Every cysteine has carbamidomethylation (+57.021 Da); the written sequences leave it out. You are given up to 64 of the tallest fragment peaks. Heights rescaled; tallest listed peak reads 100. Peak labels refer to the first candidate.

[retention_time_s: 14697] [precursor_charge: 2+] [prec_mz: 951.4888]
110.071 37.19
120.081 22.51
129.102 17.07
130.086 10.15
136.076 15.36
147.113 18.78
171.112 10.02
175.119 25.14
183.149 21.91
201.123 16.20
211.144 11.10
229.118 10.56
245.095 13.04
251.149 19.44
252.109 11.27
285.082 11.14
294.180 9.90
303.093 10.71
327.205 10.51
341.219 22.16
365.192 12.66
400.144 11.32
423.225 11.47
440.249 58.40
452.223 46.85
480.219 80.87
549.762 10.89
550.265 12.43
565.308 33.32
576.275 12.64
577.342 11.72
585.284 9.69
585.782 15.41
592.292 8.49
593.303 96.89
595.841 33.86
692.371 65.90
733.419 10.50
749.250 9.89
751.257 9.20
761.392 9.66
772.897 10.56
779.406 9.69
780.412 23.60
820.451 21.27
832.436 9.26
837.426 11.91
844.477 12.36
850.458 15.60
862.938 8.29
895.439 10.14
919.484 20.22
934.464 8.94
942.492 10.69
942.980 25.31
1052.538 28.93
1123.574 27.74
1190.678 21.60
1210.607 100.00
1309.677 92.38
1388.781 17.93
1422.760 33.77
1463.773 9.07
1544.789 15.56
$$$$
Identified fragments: 175.119: y1, 733.419: y7, 820.451: y8, 1052.538: y10, 1123.574: y11, 1210.607: y12, 1309.677: y13, 1422.760: y14, 780.412: y15++, 837.426: y16++, 229.118: b2, 480.219: b4, 593.303: b5, 692.371: b6, 779.406: b7, 585.284: b11++, 576.275: b5-NH3, 761.392: b7-H2O, 832.436: b8-H2O, 934.464: b9-NH3, 201.123: a2, 452.223: a4, 565.308: a5, 942.492: prec-H2O++, 942.980: prec-NH3++, 251.149: int HL, 252.109: int NH, 365.192: int LNH, 110.071: H immonium
Ranked matches:
1. DLNHLVSATMSGVTTSLR (99%)
Modifications: none; Calculated monoisotopic mass: 1900.9677 Da; Explained intensity: 63%; Backbone bonds with an ion: 10 of 17

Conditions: The analysed material came from Homo sapiens. Conditions of this sample: material: cell line; strain: TYKNUCP. MS/MS fragmentation: HCD.